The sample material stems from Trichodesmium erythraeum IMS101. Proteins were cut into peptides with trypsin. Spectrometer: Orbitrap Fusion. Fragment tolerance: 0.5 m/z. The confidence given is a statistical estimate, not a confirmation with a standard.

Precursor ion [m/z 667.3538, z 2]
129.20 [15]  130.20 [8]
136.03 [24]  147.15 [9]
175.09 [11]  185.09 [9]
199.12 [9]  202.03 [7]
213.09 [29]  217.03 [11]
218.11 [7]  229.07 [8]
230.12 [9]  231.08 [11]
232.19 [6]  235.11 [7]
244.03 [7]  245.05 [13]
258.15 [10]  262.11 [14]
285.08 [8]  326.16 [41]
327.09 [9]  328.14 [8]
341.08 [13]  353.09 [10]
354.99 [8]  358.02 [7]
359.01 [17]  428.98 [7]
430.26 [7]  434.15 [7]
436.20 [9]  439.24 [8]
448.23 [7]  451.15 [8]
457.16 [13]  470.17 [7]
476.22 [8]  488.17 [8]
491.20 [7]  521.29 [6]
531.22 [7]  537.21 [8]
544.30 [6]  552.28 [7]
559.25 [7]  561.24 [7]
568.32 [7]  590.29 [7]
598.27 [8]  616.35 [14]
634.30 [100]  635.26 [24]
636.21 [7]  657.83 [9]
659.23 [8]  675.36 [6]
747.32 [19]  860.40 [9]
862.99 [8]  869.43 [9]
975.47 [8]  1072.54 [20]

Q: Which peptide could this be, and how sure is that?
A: FNPDLIPTSTTK [99%]

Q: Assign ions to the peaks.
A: 147.15 y1, 230.12 y2-H2O, 231.08 y2-NH3, 244.03 b2-H2O, 245.05 b2-NH3, 262.11 b2, 341.08 b3-H2O, 359.01 b3, 436.20 y4, 457.16 b4-NH3, 488.17 y9++, 537.21 y5, 559.25 a5, 634.30 y6, 635.26 y6 iso1, 747.32 y7, 860.40 y8, 975.47 y9, 1072.54 y10

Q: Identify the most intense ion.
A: At m/z 634.30: y6, corresponding to the last 6 residues (PTSTTK), charge 1+.

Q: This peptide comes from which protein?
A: Type III restriction enzyme, res subunit (Tery_2422, Q112D5), residues 136 to 147.

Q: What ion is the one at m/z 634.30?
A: Ion y6 is the peak at m/z 634.30: the last 6 residues (PTSTTK), charge 1+.

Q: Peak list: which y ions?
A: y1, y4, y5, y6, y7, y8, y9 and y10.